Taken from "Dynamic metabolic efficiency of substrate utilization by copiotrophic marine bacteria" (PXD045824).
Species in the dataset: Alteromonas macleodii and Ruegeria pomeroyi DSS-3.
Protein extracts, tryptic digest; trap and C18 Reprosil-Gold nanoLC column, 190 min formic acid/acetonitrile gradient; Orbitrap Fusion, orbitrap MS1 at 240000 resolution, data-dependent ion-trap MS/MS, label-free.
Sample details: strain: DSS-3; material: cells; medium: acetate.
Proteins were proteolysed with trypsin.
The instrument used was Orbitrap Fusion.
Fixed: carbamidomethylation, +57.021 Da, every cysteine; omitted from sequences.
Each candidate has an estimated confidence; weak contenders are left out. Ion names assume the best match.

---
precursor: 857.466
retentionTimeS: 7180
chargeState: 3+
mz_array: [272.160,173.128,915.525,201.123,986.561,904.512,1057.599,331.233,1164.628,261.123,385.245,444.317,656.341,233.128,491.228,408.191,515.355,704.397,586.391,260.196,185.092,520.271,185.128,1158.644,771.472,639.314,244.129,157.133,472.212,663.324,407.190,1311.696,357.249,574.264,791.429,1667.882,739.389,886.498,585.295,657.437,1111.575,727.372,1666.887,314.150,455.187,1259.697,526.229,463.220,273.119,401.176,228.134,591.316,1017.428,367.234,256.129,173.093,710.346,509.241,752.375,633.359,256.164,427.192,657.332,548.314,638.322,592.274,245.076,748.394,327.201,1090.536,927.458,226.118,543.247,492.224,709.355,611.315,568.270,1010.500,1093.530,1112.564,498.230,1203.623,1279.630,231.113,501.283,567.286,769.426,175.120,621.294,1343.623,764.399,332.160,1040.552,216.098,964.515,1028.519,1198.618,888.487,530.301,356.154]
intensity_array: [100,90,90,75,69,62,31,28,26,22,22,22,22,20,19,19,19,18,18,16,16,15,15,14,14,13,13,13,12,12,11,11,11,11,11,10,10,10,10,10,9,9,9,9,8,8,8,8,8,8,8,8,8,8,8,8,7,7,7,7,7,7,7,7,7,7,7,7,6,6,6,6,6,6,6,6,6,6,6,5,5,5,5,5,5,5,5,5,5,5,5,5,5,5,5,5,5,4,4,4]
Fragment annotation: 260.20 -> y2; 331.23 -> y3; 444.32 -> y4; 515.36 -> y5; 586.39 -> y6; 771.47 -> y8; 915.53 -> y10; 986.56 -> y11; 1057.60 -> y12; 1158.64 -> y13; 1259.70 -> y14; 1666.89 -> y17; 201.12 -> b2; 272.16 -> b3; 385.25 -> b4; 791.43 -> b7; 904.51 -> b8; 501.28 -> b9²⁺; 1164.63 -> b10; 1311.70 -> b11; 1028.52 -> b20²⁺; 367.23 -> b4-H2O; 530.30 -> b5-H2O; 886.50 -> b8-H2O; 748.39 -> b13-H2O²⁺; 1111.58 -> b22-H2O²⁺; 173.13 -> a2; 357.25 -> a4; 157.13 -> int(IA-CO); 173.09 -> int(TA); 185.13 -> int(IA); 216.10 -> int(AGS); 233.13 -> int(PY-CO); 244.13 -> int(DK); 256.16 -> int(AAL); 261.12 -> int(PY); 273.12 -> int(SNA); 327.20 -> int(AAAL); 407.19 -> int(YDK); 408.19 -> int(PYF); 463.22 -> int(ALYD); 509.24 -> int(PYFT); 1667.88 -> y17 M+1
Plausible peptides:
* SIALYDKIPYFTTAAGSNAAALAIK	99%
Mods: none
Molecular formula: C119H188N28O35
Monoisotopic mass: 2569.3792 Da
Share of listed intensity explained: 68%
Backbone bonds with an ion: 18 of 24
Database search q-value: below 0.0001
Protein: Carbamoyl phosphate synthase large chain (carB, Q5LUX9)
Protein positions: 1084-1108
Protein's organism: Ruegeria pomeroyi
Order taken from the database: S1-I2, Y5-K7, G16-S17, N18-A19, I24-K25